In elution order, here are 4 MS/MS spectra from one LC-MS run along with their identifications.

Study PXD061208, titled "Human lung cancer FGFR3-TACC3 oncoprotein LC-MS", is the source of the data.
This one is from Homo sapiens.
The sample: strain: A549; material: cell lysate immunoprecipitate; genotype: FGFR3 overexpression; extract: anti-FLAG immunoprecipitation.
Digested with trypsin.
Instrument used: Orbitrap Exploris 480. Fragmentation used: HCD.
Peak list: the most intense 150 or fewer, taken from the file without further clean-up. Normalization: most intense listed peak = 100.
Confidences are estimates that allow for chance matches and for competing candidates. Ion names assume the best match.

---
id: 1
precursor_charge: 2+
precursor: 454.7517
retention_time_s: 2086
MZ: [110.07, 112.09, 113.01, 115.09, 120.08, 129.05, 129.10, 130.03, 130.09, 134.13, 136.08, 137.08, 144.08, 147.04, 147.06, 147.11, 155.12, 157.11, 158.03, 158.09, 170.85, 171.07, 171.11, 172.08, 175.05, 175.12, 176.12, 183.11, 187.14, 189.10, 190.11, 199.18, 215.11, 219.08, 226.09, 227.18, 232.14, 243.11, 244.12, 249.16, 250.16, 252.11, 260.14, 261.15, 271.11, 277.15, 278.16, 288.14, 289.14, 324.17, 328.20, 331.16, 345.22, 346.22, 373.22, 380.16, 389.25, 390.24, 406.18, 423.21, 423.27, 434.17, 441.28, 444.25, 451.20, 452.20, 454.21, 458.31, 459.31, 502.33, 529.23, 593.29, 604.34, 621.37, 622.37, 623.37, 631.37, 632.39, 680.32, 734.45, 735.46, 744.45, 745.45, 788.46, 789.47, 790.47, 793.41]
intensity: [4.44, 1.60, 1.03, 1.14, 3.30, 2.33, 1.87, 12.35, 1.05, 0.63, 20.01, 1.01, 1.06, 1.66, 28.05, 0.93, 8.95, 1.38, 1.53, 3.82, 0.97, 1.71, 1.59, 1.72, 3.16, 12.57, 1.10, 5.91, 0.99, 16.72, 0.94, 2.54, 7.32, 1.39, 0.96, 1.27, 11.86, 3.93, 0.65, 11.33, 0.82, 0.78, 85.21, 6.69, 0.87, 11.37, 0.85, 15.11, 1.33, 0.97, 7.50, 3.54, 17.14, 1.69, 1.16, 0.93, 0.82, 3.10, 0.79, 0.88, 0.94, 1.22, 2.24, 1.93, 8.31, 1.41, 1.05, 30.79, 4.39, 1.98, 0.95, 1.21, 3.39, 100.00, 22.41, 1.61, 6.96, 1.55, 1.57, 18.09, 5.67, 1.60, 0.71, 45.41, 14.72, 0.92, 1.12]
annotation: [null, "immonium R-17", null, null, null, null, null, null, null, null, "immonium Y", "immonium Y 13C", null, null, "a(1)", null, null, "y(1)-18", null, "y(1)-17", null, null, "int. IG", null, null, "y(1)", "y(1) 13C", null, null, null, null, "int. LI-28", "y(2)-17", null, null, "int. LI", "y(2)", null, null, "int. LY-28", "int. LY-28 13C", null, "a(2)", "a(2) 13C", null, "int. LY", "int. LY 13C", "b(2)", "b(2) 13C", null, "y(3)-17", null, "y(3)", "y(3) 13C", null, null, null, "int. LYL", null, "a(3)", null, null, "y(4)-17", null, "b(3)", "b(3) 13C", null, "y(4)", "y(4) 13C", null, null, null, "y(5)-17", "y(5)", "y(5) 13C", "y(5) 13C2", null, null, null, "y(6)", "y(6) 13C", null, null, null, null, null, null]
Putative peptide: C[+71.0371]LYLIGR, strong, 90%

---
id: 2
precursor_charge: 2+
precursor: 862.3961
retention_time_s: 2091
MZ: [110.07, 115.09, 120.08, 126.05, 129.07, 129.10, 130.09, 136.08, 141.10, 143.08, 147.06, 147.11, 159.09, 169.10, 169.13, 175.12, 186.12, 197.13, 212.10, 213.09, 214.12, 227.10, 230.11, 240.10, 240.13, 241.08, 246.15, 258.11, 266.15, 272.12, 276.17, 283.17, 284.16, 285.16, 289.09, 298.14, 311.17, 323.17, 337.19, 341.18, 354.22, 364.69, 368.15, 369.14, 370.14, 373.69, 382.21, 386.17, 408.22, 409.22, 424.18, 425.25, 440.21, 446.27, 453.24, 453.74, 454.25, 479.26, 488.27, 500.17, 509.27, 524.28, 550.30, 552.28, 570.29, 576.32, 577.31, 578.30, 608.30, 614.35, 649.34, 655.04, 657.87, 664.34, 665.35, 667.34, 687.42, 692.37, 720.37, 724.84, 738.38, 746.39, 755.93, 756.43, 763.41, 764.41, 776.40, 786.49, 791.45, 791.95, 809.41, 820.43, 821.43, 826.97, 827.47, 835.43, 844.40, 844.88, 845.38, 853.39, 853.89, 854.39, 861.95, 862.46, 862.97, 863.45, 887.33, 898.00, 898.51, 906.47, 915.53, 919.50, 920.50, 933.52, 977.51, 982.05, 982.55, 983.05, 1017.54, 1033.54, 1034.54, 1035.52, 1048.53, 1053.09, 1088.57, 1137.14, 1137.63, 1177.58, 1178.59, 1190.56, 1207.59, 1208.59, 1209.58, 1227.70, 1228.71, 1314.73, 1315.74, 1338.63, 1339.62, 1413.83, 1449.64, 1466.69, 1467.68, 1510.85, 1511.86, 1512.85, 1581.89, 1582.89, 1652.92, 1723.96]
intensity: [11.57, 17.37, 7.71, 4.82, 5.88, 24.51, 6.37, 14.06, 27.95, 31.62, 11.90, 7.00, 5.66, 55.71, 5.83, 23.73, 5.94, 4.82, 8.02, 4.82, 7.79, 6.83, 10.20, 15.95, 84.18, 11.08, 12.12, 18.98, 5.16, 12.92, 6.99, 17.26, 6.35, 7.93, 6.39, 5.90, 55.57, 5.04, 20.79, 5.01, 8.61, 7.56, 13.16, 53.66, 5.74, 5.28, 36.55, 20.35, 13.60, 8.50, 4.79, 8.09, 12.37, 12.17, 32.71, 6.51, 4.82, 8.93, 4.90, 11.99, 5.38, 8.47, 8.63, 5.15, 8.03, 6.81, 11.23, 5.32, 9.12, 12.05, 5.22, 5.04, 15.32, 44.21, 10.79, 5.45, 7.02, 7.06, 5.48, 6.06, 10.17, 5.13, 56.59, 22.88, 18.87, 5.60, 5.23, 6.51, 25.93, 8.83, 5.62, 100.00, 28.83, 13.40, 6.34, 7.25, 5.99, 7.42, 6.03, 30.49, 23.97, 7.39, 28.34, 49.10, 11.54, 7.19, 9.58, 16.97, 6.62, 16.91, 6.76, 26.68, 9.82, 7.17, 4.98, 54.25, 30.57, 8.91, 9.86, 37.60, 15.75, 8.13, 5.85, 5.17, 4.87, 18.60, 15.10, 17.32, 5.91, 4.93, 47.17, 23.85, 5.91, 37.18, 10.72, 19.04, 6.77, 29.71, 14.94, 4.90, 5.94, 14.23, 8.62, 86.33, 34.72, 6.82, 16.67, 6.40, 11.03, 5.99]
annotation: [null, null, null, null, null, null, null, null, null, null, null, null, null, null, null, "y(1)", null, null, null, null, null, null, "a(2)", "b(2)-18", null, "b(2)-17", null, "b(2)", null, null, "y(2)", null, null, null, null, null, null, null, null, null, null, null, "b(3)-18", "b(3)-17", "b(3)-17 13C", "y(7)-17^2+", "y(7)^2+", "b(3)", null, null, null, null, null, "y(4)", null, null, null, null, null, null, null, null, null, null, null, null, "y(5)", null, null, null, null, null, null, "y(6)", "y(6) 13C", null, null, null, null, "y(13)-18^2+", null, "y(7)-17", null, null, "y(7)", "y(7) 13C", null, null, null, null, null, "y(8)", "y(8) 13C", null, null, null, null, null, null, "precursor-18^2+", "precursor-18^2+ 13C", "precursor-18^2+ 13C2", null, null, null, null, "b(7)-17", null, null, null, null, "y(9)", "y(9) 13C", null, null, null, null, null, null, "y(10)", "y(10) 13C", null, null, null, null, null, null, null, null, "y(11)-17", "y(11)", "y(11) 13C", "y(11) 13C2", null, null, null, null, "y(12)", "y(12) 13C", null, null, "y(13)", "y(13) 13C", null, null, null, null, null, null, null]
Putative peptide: QEQMC[+71.0371]NVGVSMGLTR, strong, 90%

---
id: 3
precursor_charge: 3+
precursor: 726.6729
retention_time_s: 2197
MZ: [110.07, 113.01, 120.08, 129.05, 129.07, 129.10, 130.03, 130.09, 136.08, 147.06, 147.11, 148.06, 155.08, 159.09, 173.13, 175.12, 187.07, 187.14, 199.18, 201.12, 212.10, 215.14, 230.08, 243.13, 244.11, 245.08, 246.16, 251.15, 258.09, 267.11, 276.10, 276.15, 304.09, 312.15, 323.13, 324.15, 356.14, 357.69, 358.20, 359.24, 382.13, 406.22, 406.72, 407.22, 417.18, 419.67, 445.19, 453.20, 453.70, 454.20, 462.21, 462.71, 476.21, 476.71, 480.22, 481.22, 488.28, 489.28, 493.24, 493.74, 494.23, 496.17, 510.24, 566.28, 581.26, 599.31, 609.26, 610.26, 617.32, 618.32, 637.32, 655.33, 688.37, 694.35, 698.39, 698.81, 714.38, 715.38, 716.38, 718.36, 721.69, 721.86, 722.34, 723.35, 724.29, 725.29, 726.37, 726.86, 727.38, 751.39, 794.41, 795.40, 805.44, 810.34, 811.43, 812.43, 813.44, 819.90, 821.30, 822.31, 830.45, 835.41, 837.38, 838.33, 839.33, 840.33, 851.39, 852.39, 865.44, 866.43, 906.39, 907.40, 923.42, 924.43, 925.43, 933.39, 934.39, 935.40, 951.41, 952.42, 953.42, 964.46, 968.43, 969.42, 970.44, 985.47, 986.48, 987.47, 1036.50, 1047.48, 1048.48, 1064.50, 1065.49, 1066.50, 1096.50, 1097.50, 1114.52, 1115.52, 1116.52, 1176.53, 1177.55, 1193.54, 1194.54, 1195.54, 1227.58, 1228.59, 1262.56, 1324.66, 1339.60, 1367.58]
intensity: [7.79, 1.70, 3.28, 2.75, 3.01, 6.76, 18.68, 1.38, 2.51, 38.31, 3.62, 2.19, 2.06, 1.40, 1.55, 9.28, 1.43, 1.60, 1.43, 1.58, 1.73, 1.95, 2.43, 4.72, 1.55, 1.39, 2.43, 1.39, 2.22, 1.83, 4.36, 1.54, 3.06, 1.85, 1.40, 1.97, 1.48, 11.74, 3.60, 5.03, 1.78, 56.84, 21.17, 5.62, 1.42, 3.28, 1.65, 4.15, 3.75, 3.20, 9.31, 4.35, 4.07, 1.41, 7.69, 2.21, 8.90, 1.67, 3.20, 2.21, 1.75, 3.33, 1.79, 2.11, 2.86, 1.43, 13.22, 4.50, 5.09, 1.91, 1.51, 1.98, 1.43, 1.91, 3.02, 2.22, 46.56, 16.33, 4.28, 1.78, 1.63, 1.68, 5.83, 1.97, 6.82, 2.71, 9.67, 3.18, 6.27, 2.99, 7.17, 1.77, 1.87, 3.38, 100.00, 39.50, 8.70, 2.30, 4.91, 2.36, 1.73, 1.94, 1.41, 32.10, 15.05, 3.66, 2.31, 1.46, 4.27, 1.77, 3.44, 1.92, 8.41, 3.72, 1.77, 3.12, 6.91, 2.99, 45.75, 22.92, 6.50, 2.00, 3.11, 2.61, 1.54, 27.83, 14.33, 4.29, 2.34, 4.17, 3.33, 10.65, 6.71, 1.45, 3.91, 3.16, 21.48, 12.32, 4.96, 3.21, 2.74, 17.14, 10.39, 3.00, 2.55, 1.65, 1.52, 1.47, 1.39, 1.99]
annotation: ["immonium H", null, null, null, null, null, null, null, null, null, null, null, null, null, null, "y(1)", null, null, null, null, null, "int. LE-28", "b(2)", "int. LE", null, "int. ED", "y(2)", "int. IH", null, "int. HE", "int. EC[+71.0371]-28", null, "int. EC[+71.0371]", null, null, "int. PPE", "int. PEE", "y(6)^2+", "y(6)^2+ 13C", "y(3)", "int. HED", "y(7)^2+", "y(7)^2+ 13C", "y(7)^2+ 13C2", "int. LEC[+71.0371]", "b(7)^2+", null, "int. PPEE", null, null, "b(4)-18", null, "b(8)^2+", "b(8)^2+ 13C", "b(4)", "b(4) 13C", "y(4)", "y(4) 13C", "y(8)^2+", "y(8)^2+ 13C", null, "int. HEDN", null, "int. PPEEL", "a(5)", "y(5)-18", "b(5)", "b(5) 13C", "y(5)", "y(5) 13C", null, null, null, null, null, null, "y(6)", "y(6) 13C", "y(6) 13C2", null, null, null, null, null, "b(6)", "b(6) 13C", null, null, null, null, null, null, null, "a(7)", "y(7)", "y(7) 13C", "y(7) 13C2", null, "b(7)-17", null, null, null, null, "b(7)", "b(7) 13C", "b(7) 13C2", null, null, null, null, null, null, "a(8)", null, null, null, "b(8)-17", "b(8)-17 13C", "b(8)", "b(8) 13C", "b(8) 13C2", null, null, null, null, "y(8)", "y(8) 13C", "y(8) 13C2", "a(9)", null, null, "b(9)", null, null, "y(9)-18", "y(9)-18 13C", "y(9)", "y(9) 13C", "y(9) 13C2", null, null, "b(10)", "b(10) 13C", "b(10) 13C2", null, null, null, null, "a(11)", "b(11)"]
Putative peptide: NDIHEDNLLEC[+71.0371]PPEELAR, strong, 90%

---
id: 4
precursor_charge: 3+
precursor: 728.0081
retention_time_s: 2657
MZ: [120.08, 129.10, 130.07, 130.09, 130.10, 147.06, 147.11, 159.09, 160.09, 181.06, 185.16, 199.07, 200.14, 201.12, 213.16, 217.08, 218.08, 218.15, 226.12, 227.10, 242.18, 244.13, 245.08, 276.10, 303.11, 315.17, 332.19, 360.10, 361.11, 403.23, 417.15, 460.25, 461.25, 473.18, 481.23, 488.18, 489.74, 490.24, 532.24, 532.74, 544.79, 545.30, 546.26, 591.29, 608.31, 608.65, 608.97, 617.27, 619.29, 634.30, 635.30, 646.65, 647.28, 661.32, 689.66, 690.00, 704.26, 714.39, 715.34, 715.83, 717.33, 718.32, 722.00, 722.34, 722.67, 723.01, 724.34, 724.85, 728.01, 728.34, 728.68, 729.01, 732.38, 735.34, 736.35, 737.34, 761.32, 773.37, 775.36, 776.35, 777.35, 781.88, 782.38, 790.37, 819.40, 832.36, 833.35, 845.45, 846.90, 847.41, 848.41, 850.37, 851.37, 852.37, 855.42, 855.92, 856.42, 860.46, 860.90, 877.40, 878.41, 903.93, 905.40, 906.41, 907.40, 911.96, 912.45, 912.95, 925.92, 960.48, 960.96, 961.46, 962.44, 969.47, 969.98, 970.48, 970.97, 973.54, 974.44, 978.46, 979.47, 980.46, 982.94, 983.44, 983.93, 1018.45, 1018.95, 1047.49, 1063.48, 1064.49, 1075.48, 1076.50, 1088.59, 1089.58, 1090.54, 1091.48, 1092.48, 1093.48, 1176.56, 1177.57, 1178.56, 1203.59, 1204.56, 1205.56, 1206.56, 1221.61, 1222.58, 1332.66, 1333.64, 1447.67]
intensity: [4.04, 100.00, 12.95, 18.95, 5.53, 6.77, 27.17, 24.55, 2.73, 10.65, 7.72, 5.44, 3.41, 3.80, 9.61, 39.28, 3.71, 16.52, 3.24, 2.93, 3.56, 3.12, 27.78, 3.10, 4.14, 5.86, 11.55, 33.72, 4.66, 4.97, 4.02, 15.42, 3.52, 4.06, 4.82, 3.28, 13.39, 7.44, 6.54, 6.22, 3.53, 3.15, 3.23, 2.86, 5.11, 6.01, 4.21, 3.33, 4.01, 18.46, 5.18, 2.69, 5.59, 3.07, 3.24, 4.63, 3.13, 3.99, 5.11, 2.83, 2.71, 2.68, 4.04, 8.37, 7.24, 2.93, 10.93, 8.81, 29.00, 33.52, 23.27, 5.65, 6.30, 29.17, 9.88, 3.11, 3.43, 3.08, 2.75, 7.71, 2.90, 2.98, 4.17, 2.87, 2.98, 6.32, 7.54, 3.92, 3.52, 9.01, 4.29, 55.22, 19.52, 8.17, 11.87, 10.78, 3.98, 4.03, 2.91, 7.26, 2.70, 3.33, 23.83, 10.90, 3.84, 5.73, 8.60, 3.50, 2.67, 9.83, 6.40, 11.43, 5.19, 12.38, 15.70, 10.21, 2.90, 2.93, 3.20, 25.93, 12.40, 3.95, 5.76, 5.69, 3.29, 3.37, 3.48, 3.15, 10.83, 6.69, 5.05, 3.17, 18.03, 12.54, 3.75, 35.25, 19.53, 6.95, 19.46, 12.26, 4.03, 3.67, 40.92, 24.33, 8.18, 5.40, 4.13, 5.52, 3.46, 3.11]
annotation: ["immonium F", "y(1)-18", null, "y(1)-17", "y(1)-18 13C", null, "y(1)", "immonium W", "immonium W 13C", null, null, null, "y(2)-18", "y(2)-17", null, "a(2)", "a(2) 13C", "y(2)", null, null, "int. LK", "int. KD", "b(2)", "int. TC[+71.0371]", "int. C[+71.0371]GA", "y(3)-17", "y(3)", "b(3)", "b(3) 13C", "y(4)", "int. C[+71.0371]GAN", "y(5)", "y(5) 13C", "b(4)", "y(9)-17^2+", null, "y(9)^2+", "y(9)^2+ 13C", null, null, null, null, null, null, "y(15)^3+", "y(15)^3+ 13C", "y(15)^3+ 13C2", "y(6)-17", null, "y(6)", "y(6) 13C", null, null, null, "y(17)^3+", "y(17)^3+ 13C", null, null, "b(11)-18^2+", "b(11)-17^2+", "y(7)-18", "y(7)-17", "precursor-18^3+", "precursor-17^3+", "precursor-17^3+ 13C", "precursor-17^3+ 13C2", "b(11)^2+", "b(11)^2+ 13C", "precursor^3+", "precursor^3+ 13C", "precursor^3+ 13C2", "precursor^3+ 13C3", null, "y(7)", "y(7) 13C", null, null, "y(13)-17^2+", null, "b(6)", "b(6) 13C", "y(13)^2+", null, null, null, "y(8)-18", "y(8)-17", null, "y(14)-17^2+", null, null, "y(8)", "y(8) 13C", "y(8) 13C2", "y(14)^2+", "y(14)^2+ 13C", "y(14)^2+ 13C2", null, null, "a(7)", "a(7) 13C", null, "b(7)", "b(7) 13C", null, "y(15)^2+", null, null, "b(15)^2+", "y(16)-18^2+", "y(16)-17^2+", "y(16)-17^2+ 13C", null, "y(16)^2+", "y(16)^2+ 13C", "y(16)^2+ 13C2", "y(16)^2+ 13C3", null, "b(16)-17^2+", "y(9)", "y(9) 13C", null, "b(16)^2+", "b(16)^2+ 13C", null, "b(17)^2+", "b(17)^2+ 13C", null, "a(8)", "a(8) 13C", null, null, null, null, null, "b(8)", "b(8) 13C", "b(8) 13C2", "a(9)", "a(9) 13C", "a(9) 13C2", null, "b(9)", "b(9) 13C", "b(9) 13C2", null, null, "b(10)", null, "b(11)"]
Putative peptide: DEDLFREWLKDTC[+71.0371]GANAK, strong, 90%